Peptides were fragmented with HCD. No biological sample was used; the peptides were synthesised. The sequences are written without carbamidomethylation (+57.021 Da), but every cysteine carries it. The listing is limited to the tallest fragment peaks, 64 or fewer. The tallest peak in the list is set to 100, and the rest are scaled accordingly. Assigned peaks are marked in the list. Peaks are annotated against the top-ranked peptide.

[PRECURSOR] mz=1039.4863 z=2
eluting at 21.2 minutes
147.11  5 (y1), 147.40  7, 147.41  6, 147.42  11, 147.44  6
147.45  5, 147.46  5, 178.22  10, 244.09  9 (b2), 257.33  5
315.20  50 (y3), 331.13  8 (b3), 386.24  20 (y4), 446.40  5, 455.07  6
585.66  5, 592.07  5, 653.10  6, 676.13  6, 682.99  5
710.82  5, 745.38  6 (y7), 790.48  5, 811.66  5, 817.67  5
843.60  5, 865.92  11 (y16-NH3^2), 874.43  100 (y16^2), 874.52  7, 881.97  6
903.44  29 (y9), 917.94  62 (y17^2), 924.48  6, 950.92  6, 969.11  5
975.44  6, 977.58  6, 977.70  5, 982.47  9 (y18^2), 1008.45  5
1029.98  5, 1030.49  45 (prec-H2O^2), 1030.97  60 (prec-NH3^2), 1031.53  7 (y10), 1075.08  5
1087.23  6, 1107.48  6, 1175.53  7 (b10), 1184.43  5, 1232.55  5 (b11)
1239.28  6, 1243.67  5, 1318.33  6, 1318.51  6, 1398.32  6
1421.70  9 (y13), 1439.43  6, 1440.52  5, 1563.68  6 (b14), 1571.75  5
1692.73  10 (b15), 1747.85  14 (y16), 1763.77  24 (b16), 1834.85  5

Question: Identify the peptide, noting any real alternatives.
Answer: NESPQTNEFKGTTEEAPAK [almost certain, 99%]

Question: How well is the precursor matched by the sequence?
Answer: Taking 1039.4873 as the calculated m/z, the error equals -0.9 ppm.